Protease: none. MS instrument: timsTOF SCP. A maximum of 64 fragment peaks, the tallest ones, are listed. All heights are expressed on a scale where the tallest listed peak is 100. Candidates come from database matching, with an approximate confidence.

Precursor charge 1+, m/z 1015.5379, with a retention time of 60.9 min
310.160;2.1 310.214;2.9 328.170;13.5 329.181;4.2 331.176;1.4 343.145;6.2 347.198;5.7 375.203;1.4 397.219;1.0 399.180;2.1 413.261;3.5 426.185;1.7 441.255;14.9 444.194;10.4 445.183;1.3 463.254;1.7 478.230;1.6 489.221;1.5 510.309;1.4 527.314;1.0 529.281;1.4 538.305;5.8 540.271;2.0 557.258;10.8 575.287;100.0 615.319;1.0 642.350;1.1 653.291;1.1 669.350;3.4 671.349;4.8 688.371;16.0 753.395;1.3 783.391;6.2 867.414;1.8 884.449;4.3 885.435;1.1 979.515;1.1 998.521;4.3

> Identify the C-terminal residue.
Leucine or isoleucine, written L/I.

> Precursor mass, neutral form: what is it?
A neutral mass of 1014.531 Da follows from (m/z − 1.00728) × 1.

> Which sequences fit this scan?
MPVIPMNTI - secure, 99%

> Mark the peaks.
y3 347.198; y4 478.230; y5 575.287; y6 688.371; b3 328.170; b4 441.255; b5 538.305; b6 669.350; b7 783.391; b8 884.449; y3-H2O 329.181; y6-NH3 671.349; b8-NH3 867.414; a4 413.261; a5 510.309; parent-NH3 998.521; int. PVI 310.214; int. PMN 343.145; int. PMNT 444.194

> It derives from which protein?
UDP-N-acetylglucosamine--peptide N-acetylglucosaminyltransferase 110 kDa subunit (OGT, O15294), residues 774 to 782.

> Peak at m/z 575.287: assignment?
m/z 575.287 is due to y5, that is, the last 5 residues (PMNTI), charge 1+.